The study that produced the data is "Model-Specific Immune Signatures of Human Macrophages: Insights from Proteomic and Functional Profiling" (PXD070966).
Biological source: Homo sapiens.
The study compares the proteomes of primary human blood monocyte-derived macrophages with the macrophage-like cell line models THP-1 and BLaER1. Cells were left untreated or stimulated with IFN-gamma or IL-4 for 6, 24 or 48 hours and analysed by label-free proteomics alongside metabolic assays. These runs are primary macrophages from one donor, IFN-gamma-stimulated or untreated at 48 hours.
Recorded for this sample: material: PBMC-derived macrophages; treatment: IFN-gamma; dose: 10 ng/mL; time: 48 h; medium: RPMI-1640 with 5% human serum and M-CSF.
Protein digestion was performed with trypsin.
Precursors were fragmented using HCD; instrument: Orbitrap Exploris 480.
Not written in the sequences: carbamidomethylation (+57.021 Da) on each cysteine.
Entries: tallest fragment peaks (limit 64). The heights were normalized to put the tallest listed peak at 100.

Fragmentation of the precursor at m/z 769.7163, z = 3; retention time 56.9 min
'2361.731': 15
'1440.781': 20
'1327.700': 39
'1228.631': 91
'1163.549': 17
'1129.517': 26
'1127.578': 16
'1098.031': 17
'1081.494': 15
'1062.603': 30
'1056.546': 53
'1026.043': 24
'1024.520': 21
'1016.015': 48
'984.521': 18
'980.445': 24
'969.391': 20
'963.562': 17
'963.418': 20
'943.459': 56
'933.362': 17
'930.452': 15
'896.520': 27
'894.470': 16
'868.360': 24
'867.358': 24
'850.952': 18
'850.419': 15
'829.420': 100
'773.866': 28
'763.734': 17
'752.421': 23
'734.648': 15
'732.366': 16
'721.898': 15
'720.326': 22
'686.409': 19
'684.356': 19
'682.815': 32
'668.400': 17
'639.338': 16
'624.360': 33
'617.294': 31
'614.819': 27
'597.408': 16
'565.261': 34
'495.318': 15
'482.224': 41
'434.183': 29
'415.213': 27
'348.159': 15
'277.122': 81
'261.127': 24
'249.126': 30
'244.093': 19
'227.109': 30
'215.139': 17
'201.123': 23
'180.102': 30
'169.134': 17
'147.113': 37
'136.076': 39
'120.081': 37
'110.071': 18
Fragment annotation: 110.071 H immonium | 136.076 Y immonium | 147.113 y_1 | 201.123 int. SL | 244.093 int. NE | 249.126 a_2 | 261.127 int. LM(+15.99) | 277.122 b_2 | 348.159 int. SLM(+15.99) | 415.213 y_7++ | 482.224 y_4 | 614.819 y_11++ | 720.326 b_6 | 732.366 y_6 | 829.420 y_7 | 850.952 y_15++ | 867.358 b_7 | 868.360 b_7 iso1 | 894.470 y_16++ | 943.459 y_8 | 963.418 b_8-NH3 | 980.445 b_8 | 1016.015 y_18++ | 1056.546 y_9 | 1127.578 y_10 | 1228.631 y_11 | 1327.700 y_12 | 1440.781 y_13
Suggested sequence: LM(+31.99)NESLM(+15.99)LVTALNPHIGYDK
Certainty: very likely
Modifications: dioxidation on M2 and oxidation on M7
Elemental formula: C100H163N25O33S2
Theoretical neutral mass: 2306.1287 Da
Backbone bonds with an ion: 14 of 19
Protein: Fumarate hydratase, mitochondrial (FH, P07954)
Species: Homo sapiens